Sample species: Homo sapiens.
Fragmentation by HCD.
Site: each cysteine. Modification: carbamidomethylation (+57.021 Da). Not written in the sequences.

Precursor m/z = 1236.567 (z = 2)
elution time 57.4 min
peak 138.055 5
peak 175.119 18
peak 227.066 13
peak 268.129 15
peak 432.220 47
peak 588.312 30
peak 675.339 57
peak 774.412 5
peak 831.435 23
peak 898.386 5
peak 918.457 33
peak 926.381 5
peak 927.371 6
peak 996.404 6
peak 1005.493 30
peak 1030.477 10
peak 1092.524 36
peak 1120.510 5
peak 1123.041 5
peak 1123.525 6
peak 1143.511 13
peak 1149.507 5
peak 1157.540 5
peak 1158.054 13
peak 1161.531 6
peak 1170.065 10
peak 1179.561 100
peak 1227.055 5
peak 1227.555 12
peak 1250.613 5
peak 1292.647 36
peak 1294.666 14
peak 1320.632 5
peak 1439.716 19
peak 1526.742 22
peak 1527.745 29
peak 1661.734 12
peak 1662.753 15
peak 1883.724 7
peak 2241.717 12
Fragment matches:
175.119	y1
432.220	y4
588.312	y6
675.339	y7
774.412	y8
831.435	y9
918.457	y10
1005.493	y11
1092.524	y12
1179.561	y13
1292.647	y14
1439.716	y15
1526.742	y16
1161.531	y13-H2O
1227.555	precursor-H2O²⁺
1527.745	y16+i
Top candidate: (+43.01)-CLAPSTLCSFISSSSGVSGVGAER
Probability correct: 90%
Also possible: none
PTMs: carbamylation on the N-terminus; Formula: C101H166N30O38S2; Calculated monoisotopic mass: 2471.1421 Da; Cleavages seen: 13 of 23; Source protein: Calcium/calmodulin-dependent protein kinase type 1D (CAMK1D, Q8IU85); Position in protein: 347-370; Protein's organism: Homo sapiens; Precursor neutral mass: 2471.119 Da; Order not shown by the fragments: C1-C8, G19-V20, G21-E23